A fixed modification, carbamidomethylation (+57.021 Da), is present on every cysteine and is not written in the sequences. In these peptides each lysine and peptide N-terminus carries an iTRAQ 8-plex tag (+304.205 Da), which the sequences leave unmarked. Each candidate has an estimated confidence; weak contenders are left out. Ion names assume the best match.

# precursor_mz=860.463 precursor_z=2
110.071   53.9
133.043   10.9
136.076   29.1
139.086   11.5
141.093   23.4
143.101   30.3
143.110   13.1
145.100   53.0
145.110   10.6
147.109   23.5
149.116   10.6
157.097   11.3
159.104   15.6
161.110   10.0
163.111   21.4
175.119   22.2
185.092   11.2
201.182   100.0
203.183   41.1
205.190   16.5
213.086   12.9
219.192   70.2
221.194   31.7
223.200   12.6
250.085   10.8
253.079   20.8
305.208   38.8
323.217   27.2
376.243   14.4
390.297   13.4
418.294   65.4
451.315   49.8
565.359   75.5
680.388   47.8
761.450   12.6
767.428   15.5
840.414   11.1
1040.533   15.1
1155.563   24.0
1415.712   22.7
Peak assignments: y1 = 451.32; y4 = 840.41; b1 = 418.29; b2 = 565.36; b3 = 680.39; b4 = 767.43; b6 = 1040.53; b7 = 1155.56; a1 = 390.30; immonium C(cam) = 133.04; intact tag = 305.21
Top candidate: LFDSICN(deam)NK
Confidence: more likely than not, 65%
Runners-up: LFDSICNN(deam)K (less likely, 35%)
Localization is not certain.
Neutral mass: 1718.911 Da

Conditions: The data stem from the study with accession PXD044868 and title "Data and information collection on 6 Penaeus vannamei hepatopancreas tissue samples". The biological source of the sample is Penaeus vannamei. The sample: material: hepatopancreas; treatment: white spot syndrome virus infection; time: 12 h post infection. The digestion used trypsin. Acquisition was done on Q Exactive HF.